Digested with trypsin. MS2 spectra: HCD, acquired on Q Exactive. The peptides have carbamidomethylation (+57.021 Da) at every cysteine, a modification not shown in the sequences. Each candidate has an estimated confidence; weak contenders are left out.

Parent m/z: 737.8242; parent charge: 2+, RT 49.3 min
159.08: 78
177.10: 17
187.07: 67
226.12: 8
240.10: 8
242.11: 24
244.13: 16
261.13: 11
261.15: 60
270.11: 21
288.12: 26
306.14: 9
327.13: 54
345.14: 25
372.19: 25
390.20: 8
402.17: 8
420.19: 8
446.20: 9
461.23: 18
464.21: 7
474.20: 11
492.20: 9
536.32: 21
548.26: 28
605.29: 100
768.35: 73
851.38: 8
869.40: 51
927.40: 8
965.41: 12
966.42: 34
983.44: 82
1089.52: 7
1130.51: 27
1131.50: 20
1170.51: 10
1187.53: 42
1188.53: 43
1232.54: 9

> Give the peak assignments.
261.15 (y2 +NK); 390.20 (y3 +E); 461.23 (y4 +A); 548.26 (y5 +S); 605.29 (y6 +G); 768.35 (y7 +Y); 869.40 (y8 +T); 983.44 (y9 +N); 1130.51 (y10 +F); 1187.53 (y11 +G); 187.07 (b2 +DA); 288.12 (b3 +T); 345.14 (b4 +G); 492.20 (b5 +F); 244.13 (y2-NH3); 372.19 (y3-H2O); 851.38 (y8-H2O); 966.42 (y9-NH3); 1170.51 (y11-NH3); 270.11 (b3-H2O); 327.13 (b4-H2O); 474.20 (b5-H2O); 159.08 (a2); 464.21 (a5); 306.14 (TGF internal); 420.19 (TGFN internal); 1188.53 (y11 13C)

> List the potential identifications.
1. DATGFNTYGSAENK (high)

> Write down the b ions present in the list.
b2, b3, b4 and b5.

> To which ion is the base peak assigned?
For m/z 605.29, the assignment is y6: the last 6 residues (GSAENK), charge 1+.